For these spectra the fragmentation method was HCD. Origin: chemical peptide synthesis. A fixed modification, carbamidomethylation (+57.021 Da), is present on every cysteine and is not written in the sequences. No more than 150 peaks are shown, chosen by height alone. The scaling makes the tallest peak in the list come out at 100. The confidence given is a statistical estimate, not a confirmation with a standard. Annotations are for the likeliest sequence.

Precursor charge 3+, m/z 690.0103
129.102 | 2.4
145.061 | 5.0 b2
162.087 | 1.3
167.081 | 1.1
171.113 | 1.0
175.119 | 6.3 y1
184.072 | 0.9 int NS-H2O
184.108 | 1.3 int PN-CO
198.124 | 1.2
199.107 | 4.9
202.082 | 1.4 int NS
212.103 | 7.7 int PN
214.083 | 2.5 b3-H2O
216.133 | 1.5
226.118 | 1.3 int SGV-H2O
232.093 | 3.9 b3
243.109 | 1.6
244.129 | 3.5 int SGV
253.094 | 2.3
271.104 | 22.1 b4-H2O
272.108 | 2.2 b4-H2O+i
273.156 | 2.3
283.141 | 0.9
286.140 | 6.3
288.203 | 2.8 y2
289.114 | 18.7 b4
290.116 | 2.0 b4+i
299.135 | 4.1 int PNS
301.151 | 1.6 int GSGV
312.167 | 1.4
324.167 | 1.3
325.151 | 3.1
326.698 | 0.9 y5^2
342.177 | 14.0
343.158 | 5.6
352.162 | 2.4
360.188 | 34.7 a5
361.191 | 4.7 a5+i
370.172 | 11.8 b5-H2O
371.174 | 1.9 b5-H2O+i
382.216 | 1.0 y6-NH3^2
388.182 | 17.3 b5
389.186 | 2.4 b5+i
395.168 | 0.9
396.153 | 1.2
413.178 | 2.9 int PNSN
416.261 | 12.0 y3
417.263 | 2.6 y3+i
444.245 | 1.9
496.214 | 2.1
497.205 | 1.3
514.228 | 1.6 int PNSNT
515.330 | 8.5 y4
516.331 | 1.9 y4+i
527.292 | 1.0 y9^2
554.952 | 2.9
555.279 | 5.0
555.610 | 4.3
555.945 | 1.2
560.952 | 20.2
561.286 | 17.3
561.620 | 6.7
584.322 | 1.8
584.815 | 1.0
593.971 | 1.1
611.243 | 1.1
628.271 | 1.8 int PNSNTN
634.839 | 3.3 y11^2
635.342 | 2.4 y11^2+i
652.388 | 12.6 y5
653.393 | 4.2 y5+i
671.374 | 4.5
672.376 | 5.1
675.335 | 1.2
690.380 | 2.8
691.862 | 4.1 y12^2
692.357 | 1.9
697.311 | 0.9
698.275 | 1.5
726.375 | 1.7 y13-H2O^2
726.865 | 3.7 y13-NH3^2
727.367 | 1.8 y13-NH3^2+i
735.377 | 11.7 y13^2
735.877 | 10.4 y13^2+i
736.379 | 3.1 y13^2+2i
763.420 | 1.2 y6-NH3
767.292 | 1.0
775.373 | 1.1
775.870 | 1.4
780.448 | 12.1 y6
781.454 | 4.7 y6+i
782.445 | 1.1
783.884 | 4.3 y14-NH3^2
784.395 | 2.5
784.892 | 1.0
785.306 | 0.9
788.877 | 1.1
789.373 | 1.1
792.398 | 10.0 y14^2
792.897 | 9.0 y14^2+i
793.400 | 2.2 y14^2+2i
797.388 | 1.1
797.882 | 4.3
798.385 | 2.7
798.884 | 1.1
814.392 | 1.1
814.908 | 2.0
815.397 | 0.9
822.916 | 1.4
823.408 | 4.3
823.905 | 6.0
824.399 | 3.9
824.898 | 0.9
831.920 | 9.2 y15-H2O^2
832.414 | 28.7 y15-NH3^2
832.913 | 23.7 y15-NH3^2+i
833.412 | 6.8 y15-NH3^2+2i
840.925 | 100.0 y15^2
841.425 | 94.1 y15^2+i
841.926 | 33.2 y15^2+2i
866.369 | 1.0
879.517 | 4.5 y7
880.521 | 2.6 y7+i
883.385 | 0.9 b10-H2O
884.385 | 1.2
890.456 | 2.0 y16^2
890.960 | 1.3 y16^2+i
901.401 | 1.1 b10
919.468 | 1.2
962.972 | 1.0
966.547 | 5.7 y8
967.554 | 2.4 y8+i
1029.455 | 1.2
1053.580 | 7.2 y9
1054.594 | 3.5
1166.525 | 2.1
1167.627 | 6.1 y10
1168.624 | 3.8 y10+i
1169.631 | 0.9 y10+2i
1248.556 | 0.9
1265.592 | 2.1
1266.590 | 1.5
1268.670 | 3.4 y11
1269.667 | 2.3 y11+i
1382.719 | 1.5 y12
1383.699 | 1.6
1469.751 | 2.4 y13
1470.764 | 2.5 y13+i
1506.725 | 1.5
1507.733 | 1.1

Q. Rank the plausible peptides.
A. SGSGVPNSNTNSSVQHVQIR
Confidence: 0.99

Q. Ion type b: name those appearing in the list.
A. b2, b3, b4, b5 and b10.